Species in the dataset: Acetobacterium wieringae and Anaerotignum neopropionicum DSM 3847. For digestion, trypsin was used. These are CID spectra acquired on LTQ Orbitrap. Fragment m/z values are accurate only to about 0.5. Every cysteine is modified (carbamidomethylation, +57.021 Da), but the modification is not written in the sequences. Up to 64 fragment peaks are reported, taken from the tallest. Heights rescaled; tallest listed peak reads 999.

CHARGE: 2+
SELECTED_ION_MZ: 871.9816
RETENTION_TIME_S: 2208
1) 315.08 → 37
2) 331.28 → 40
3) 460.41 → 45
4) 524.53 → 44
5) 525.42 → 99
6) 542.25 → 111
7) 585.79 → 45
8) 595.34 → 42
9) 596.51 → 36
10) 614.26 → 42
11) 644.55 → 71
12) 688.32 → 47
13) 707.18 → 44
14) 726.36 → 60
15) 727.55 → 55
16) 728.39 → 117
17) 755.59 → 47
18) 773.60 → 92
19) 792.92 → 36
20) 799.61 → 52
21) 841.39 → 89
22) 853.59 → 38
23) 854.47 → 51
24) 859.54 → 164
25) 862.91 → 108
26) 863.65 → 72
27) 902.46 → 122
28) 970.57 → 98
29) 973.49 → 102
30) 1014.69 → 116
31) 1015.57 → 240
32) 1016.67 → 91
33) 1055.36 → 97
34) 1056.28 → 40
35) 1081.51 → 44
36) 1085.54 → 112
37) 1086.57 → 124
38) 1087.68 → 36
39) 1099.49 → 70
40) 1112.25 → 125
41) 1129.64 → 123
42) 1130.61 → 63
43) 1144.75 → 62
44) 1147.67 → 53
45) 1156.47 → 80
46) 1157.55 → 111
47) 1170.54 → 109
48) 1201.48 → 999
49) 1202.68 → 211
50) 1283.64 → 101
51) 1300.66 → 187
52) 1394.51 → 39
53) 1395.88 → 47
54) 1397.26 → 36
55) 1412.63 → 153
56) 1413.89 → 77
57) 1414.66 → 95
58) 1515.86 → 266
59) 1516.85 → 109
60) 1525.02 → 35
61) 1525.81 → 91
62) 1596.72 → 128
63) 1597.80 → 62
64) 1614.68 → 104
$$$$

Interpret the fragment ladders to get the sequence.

From precursor m/z 871.9816 and charge 2+, the neutral mass comes to 1741.949 Da.

y series, C-terminal end first, starting from the mass of water plus a proton (19.018):
y? 331.28: +312.26 = a gap consistent with R + R
y? 460.41: +129.13 = E
y? 644.55: +184.14 = perhaps A + L/I, or P + S (order unknown)
y? 773.60: +129.05 = E
y? 902.46: +128.86 = E
y? 1015.57: +113.11 = L/I
y? 1201.48: +185.91 = perhaps W, or A + D, or E + G, or S + V (order unknown)
y? 1300.66: +99.18 = V
y? 1414.66: +114.00 = N
y? 1515.86: +101.20 = T
y? 1614.68: +98.82 = V
Last y -> MH+ (whole peptide): 128.28 = K/Q

Here is the b series, read from the N-terminus and starting from a proton (1.007):
b? 542.25: +541.24 = an open gap
b? 728.39: +186.14 = perhaps W, or A + D, or E + G, or S + V (order unknown)
b? 841.39: +113.00 = L/I
b? 970.57: +129.18 = E
b? 1099.49: +128.92 = E
b? 1170.54: +71.05 = A
b? 1283.64: +113.10 = L/I
b? 1412.63: +128.99 = E
b? 1525.81: +113.18 = L/I
b? 1596.72: +70.91 = A
Step from the last b ion to MH+ less water: 128.23 = K/Q

So far the sequence reads (K/Q)VTNV[186.14]LEEALELA(K/Q), with masses in place of the unread parts. Each L may be isoleucine.

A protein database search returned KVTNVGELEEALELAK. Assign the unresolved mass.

186.14: GE, 186.064 by calculation
Its calculated mass is 1741.946 Da, and the precursor gives 1741.949.

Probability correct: 99%
Ion assignments:
- 331.28: y3
- 460.41: y4
- 644.55: y6
- 773.60: y7
- 902.46: y8
- 1015.57: y9
- 1201.48: y11
- 1300.66: y12
- 1414.66: y13
- 1515.86: y14
- 1614.68: y15
- 542.25: b5
- 728.39: b7
- 841.39: b8
- 970.57: b9
- 1099.49: b10
- 1170.54: b11
- 585.79: b11(2+)
- 1283.64: b12
- 1412.63: b13
- 1525.81: b14
- 1596.72: b15
- 1081.51: b10-H2O
- 862.91: parent-H2O(2+)
- 1016.67: y9 isotope
- 1202.68: y11 isotope
- 1516.85: y14 isotope